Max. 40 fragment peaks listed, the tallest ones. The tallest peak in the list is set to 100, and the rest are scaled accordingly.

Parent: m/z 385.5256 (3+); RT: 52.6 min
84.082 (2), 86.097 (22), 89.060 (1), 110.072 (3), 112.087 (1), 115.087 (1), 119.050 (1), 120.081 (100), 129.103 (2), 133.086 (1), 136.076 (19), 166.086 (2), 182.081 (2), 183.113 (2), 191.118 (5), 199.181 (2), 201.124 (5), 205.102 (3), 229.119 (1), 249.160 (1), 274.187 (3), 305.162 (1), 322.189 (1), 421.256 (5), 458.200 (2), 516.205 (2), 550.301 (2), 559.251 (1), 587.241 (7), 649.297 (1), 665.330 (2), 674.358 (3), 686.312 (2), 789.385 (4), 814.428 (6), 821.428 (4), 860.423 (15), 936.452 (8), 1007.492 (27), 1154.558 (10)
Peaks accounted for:
m/z 112.087: Imm-R-NH3
m/z 120.081: Imm-F
m/z 166.086: y1
m/z 191.118: a2
m/z 201.124: internal EV-CO
m/z 229.119: internal EV
m/z 305.162: y2-NH3
m/z 322.189: y2
m/z 421.256: y3
m/z 458.200: internal ADRD
m/z 516.205: internal DRDE
m/z 550.301: y4
m/z 665.330: y5
m/z 821.428: y6
m/z 936.452: y7
m/z 1007.492: y8
m/z 1154.558: precursor
Likeliest peptide: FADRDEVRF
Match probability: 0.99
PTMs: none
Formula: C51H75N15O16
Theoretical neutral mass: 1153.5516 Da
Matched intensity: 63%
Cleavages seen: 8 of 8
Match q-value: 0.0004
Source protein: Interstitial collagenase (MMP1, P03956)
Protein positions: 334-342
Organism: Homo sapiens
Neutral mass: 1153.555 Da
Stretches of unproven order: none

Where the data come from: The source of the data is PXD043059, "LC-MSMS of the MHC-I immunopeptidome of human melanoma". Origin (species): Homo sapiens. Recorded for this sample: extract: MHC class I immunoprecipitated peptides. The peptides under study were measured in the absence of a protease digestion step. MS used: orbitrap.